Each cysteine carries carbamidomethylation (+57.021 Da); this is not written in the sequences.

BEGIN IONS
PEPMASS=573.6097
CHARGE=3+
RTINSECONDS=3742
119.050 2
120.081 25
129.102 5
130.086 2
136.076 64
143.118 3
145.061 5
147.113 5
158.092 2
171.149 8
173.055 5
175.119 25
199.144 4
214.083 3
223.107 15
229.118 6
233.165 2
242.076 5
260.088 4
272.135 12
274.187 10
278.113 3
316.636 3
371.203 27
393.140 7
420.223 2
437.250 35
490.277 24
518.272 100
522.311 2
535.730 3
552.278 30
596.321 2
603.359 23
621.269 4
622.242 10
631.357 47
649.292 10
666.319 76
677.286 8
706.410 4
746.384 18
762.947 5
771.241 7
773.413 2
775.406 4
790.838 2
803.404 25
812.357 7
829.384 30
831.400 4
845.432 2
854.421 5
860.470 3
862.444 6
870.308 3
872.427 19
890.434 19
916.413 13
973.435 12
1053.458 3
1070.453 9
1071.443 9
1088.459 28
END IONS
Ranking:
1. RDVFLN(+0.98)GSYNDYVR (confidence 99%)
PTMs: deamidation on N6; Molecular formula: C76H111N21O25; Precursor mass error: +0.7 ppm; Source protein: YTH domain-containing protein 1 (YTHDC1, Q96MU7); Species: Homo sapiens; Residues the ladder does not order: R1-D2
Interpreted peaks: 120.08 F immonium, 136.08 Y immonium, 145.06 GS internal, 158.09 y1-NH3, 173.06 N(+0.98)G internal, 175.12 y1, 229.12 LN(+0.98) internal, 242.08 N(+0.98)GS-H2O internal, 260.09 N(+0.98)GS internal, 272.14 b2, 274.19 y2, 278.11 YN internal, 371.20 b3, 393.14 YND internal, 420.22 y3-NH3, 437.25 y3, 490.28 a4, 518.27 b4, 535.73 y9-H2O 2+, 552.28 y4, 603.36 a5, 631.36 b5, 649.29 y5-NH3, 666.32 y5, 746.38 b6, 775.41 a7, 803.40 b7, 812.36 y6-NH3, 829.38 y6, 862.44 a8, 872.43 b8-H2O, 890.43 b8, 916.41 y7, 973.44 y8, 1070.45 y9-H2O, 1071.44 y9-NH3, 1088.46 y9

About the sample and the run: The sample derives from Homo sapiens. The sample: method: label-free. Proteolysis was carried out with trypsin. For these spectra the fragmentation method was HCD.